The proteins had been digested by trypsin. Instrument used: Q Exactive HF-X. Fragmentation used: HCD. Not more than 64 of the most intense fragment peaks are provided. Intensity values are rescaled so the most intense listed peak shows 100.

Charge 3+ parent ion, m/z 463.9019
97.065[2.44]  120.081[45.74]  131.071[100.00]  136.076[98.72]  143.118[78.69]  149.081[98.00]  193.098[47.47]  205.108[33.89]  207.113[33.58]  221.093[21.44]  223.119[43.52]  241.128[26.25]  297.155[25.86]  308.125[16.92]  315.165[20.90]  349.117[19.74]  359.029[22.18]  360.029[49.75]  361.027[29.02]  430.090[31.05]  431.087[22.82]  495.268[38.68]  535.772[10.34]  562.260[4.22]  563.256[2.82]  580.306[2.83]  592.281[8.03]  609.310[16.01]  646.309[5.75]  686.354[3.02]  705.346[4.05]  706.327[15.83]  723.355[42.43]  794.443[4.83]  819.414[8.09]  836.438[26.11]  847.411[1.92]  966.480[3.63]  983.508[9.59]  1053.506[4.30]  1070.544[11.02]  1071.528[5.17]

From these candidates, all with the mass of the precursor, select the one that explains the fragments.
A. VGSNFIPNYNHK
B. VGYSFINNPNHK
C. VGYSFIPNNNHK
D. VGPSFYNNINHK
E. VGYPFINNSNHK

Best fit: B
Looking at matched b and y ions, we get 0 for A, 7 for B, 5 for C, 0 for D and 2 for E.

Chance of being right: 0.99
Annotated peaks: 495.27 [y4], 609.31 [y5], 723.36 [y6], 836.44 [y7], 983.51 [y8], 1070.54 [y9], 535.77 [y9++], 592.28 [y5-NH3], 706.33 [y6-NH3], 819.41 [y7-NH3], 966.48 [y8-NH3], 1053.51 [y9-NH3], 308.13 [internal GYS], 120.08 [immonium F], 136.08 [immonium Y]